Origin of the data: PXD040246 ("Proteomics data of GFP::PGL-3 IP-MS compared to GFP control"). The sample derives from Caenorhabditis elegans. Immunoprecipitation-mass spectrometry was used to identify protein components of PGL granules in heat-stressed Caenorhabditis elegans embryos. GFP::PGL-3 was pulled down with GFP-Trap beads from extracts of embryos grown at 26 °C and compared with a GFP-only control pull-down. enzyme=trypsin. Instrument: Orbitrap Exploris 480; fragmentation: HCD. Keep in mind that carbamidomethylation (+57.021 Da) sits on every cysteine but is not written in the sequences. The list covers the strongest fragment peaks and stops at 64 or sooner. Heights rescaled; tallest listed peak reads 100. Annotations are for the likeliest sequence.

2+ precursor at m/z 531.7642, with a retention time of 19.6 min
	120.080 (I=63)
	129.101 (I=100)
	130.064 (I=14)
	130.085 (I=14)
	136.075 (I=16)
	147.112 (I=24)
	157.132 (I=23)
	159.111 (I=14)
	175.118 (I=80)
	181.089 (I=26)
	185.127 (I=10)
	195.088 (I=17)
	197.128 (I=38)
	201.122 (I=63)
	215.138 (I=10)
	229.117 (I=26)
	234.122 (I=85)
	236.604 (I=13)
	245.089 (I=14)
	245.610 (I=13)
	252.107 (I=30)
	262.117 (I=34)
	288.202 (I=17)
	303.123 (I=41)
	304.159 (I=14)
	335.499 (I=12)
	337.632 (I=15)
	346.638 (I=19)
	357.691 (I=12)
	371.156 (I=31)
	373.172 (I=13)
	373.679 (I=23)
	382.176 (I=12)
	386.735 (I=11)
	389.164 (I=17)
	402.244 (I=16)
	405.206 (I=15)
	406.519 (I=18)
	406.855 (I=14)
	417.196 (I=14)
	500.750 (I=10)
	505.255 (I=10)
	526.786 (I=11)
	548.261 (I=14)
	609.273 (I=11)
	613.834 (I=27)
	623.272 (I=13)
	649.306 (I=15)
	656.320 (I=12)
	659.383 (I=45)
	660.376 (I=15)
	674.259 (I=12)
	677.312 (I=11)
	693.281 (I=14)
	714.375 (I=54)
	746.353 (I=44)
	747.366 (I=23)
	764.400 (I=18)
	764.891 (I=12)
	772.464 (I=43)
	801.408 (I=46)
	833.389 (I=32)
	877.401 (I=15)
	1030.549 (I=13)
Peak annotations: 147.11 y1 | 714.38 y6 | 357.69 y6++ | 801.41 y7 | 262.12 b2 | 129.10 y1-H2O | 130.09 y1-NH3 | 245.09 b2-NH3 | 234.12 a2 | 120.08 imm F
Candidates, best first: {"NFSPQDVQK": "90%"}
Calculated monoisotopic mass: 1061.5142 Da | Intensity explained: 28% | Bonds covered: 3 of 8 | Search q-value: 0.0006 | Protein's organism: Caenorhabditis elegans | Measured neutral mass: 1061.514 Da | Stretches of unproven order: N1-F2, P4-Q8